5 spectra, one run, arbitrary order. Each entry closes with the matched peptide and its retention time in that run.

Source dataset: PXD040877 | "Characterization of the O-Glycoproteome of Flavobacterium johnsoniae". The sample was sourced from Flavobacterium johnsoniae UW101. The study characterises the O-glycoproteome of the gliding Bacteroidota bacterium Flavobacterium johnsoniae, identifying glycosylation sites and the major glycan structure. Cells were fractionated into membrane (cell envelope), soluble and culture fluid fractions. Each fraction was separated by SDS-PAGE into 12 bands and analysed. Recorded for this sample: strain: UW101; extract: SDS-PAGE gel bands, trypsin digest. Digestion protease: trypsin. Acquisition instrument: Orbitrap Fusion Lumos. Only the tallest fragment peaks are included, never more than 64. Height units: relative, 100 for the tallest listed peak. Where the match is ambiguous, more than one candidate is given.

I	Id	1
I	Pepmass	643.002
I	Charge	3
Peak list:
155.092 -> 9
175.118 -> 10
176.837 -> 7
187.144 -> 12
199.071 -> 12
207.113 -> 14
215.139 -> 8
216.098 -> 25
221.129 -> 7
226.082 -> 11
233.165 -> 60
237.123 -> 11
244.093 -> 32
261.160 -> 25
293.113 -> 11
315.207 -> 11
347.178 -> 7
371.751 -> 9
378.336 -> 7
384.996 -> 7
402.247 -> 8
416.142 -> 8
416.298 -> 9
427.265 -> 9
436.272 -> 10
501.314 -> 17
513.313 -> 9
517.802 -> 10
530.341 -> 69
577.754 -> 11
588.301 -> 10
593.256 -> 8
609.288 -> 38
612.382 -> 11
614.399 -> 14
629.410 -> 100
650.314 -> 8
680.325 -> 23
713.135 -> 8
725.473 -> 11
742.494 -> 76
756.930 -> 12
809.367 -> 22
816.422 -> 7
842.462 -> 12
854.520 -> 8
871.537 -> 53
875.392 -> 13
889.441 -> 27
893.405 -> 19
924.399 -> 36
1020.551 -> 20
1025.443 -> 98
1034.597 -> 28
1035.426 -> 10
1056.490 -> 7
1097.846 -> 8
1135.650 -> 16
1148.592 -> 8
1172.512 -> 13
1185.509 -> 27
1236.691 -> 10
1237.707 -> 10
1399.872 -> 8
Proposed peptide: NEGDKFTTYEIVNIRK
Chance of being right: 99%
Could also be: none close
Peak annotations:
216.098  a2
226.082  b2-H2O
244.093  b2
293.113  internal YE
315.207  y5++
371.751  y6++
416.142  b4
416.298  y3
427.265  y7-H2O++
436.272  y7++
513.313  y4-NH3
517.802  y8++
530.341  y4
593.256  b10++
612.382  y5-NH3
629.410  y5
725.473  y6-NH3
742.494  y6
842.462  y14++
871.537  y7
875.392  b8-H2O
893.405  b8
1034.597  y8
1135.650  y9
1185.509  b10
1236.691  y10
Likely co-fragmented peptide: LFTDEAPDSYK, charge 2, m/z 643.30; its peaks: b2 261.160, y5 609.288, y6 680.325, y7 809.367, y8 924.399, y9 1025.443, y10 1172.512
Retention time: 29.6 min

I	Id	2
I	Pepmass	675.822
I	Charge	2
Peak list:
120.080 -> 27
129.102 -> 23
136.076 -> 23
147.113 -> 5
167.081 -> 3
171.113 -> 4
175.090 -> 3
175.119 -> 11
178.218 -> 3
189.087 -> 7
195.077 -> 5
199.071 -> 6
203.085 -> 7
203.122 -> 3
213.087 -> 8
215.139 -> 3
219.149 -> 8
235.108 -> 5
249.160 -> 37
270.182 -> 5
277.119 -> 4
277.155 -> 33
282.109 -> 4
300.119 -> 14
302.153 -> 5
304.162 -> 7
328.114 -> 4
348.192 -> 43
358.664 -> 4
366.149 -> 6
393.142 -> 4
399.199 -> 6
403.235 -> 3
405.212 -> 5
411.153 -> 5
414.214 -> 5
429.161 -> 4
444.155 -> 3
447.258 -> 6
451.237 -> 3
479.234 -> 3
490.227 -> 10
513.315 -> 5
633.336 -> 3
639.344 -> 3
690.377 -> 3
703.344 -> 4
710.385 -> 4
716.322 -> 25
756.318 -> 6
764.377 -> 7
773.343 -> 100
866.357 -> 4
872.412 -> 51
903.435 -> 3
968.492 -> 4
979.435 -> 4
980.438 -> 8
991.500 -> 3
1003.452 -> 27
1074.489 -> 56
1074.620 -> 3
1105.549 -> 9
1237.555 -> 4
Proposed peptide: LYAMVGPEGEER
Chance of being right: 99%
Could also be: none close
Peak annotations:
136.076  Imm-Y
175.090  internal AM-CO
175.119  y1
203.085  internal AM
235.108  internal YA
249.160  a2
277.155  b2
302.153  internal AMV
304.162  y2
348.192  b3
358.664  y6++
366.149  internal YAM
451.237  a4
479.234  b4
490.227  y4
716.322  y6
756.318  y7-NH3
773.343  y7
872.412  y8
1003.452  y9
1074.489  y10
1237.555  y11
Likely co-fragmented peptide: FVNNLMWDGKK, charge 2, m/z 676.35; its peaks: y1 147.113, y4 447.258, y5 633.336, y6 764.377, y8 991.500, y9 1105.549
Retention time: 29.5 min

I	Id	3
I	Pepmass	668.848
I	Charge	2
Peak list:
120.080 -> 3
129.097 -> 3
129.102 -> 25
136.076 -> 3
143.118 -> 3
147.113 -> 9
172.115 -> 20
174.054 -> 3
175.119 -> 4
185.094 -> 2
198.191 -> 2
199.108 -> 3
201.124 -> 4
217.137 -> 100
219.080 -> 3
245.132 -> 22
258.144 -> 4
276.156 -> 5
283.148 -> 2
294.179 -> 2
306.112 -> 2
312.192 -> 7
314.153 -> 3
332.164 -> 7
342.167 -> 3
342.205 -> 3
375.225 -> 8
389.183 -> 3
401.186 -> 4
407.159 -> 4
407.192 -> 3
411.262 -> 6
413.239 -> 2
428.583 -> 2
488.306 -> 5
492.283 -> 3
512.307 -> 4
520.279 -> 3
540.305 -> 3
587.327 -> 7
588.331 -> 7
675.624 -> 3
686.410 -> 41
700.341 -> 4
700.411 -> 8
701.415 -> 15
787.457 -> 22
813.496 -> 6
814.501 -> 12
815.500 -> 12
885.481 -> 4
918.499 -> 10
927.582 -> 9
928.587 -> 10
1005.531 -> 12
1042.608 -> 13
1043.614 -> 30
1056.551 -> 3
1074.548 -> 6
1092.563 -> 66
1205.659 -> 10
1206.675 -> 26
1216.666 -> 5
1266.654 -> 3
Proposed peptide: MLSSMTPTIVEK
Chance of being right: 99%
Could also be: none close
Peak annotations:
129.102  y1-H2O
147.113  y1
199.108  internal TP
201.124  internal LS
217.137  a2
219.080  internal SM
245.132  b2
258.144  y2-H2O
276.156  y2
306.112  internal SSM
312.192  internal PTI
314.153  b3-H2O
332.164  b3
342.205  internal IVE
375.225  y3
401.186  b4-H2O
407.159  internal SSMT
411.262  internal PTIV
413.239  internal TPTI
488.306  y4
540.305  internal PTIVE
686.410  y6
787.457  y7
918.499  y8
1005.531  y9
1074.548  y10-H2O
1092.563  y10
Retention time: 32.6 min

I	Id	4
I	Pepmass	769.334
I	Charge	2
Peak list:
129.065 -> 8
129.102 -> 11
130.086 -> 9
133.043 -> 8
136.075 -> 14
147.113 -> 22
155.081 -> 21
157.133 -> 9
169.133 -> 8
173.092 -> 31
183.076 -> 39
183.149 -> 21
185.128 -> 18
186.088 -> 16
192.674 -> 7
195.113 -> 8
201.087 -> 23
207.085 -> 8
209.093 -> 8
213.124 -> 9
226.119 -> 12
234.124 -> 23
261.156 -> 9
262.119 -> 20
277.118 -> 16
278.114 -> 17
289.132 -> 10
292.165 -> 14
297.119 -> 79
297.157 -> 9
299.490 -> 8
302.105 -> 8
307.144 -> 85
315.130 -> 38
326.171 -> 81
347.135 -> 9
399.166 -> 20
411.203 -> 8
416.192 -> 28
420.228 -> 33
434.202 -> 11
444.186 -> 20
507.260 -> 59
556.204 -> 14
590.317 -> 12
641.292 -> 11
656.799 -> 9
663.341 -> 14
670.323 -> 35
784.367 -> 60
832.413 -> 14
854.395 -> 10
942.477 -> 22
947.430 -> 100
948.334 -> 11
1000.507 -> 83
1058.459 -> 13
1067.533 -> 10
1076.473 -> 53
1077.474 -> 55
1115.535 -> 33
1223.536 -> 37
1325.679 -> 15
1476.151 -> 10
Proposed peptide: EANFEYNYSLC(cam)K
Chance of being right: 99%
Could also be: none close
Peak annotations:
129.102  y1-H2O
130.086  y1-NH3
133.043  Imm-C(cam)
136.075  Imm-Y
147.113  y1
173.092  a2
183.076  b2-H2O
186.088  internal AN
201.087  b2
234.124  internal NF-CO
262.119  internal NF
277.118  internal FE
278.114  internal YN
289.132  y2-H2O
297.119  b3-H2O
307.144  y2
315.130  b3
420.228  y3
444.186  b4-H2O
507.260  y4
670.323  y5
784.367  y6
947.430  y7
1058.459  y8-H2O
1076.473  y8
1077.474  y8 13C
1223.536  y9
Retention time: 31.8 min

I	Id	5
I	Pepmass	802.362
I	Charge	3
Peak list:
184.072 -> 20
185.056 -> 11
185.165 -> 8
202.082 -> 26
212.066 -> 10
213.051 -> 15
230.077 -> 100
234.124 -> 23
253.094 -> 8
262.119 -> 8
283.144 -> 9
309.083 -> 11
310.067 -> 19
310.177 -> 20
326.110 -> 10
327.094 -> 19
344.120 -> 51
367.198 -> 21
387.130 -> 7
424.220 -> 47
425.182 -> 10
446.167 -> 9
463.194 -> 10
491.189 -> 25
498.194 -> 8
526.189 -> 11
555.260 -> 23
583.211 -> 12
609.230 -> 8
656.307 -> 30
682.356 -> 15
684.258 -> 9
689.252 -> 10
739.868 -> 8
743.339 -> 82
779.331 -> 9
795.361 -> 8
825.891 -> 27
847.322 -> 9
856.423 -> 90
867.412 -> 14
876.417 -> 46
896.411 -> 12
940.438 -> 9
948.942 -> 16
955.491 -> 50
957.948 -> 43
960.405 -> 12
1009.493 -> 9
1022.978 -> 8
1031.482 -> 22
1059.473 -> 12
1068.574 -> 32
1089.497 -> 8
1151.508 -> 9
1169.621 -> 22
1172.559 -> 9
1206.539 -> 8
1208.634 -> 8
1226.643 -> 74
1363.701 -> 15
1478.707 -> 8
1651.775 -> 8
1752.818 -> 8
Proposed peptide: NDNFYTGDDHGTLVLSTMGGYK
Chance of being right: 99%
Could also be: none close
Peak annotations:
202.082  a2
212.066  b2-H2O
213.051  b2-NH3
230.077  b2
234.124  internal NF-CO
253.094  internal DH
262.119  internal NF
310.177  y2
326.110  b3-H2O
327.094  b3-NH3
344.120  b3
367.198  y3
424.220  y4
425.182  internal NFY
463.194  a4
491.189  b4
555.260  y5
656.307  y6
682.356  y13++
739.868  y14++
743.339  y7
825.891  y16++
856.423  y8
867.412  y17-H2O++
876.417  y17++
948.942  y18-H2O++
955.491  y9
957.948  y18++
1022.978  y19-NH3++
1031.482  y19++
1068.574  y10
1169.621  y11
1208.634  y12-H2O
1226.643  y12
1363.701  y13
Retention time: 37.0 min